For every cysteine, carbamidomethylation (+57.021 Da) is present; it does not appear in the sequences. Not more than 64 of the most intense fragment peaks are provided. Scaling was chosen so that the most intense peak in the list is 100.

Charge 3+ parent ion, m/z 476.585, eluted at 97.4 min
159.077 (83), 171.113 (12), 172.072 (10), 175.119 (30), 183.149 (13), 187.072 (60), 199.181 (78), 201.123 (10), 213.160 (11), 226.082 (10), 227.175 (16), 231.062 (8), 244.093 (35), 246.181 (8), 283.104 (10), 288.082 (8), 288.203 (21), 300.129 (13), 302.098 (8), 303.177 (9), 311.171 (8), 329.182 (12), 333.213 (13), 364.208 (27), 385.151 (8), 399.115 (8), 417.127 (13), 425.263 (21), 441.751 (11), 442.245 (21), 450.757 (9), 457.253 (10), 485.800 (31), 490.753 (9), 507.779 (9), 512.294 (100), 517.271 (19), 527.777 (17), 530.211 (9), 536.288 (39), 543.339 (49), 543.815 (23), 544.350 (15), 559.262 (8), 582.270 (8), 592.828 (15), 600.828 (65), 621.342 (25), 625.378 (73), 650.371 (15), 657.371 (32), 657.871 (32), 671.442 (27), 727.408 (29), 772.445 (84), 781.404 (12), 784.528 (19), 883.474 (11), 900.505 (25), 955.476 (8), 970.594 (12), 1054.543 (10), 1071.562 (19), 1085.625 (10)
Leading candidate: GEGLGNQFLSHIR (confidence 0.99)
PTMs: none
Molecular formula: C62H98N20O19
Cleavages seen: 11 of 12
From protein: Ribosome-binding ATPase YchF (ychF, O66865)
Position in protein: 84-96
Species: Aquifex aeolicus
Observed mass: 1426.733 Da
Order taken from the database: G1-E2
Identified fragments:
512.29 → y4+
772.45 → y6+
159.08 → a2+
625.38 → y5+
187.07 → b2+
536.29 → y9++
244.09 → b3+
175.12 → y1+
900.51 → y7+
621.34 → y11++
442.25 → y7-NH3++
425.26 → y3+
288.20 → y2+
1071.56 → y9+
527.78 → y9-NH3++
592.83 → y10++
300.13 → internal GNQ
171.11 → internal GL
883.47 → y7-NH3+
441.75 → y7-H2O++
201.12 → internal LS
172.07 → internal GN
1054.54 → y9-NH3+
226.08 → b3-H2O+
450.76 → y7++
507.78 → y8++

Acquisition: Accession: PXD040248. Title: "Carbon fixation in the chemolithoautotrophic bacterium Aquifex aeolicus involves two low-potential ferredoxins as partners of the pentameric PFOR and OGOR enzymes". Source species: Aquifex aeolicus. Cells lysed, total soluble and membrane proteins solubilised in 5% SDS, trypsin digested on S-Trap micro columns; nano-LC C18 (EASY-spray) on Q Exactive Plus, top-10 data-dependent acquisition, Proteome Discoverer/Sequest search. Recorded for this sample: strain: VF5; material: cells; medium: SME mineral medium with thiosulfate under H2/CO2; time: late exponential phase; extract: total protein extract (5% SDS), S-Trap digestion. Enzyme used for proteolysis: trypsin. Fragment ions were generated by HCD.